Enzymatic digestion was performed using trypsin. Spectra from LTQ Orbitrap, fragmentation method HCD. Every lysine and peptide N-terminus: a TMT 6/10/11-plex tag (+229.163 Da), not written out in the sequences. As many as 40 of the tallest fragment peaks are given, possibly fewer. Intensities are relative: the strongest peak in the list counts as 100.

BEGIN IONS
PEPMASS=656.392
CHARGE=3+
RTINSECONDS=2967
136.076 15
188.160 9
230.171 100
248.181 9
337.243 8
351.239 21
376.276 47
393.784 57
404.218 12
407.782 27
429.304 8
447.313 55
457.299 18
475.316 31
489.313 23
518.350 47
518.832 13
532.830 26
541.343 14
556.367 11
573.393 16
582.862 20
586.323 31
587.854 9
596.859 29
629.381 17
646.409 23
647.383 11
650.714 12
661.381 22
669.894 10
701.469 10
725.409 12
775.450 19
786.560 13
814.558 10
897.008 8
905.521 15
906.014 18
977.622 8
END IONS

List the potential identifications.
KGGLYSQEQAAK (99%)

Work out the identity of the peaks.
y1 376.276, y2 447.313, y3 518.350, y4 646.409, y5 775.450, b3 701.469, b3++ 351.239, b4 814.558, b4++ 407.782, b5 977.622, b5++ 489.313, b6++ 532.830, b7++ 596.859, b8++ 661.381, b9++ 725.409, y2-H2O 429.304, y4-NH3 629.381, b7-H2O++ 587.854, a4 786.560, prec-NH3+++ 650.714, Y immonium 136.076, cleaved tag 230.171

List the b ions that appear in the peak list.
b3, b4, b5, b6, b7, b8 and b9.

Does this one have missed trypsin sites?
Missed sites: 1, after K1.

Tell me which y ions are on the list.
y1, y2, y3, y4 and y5.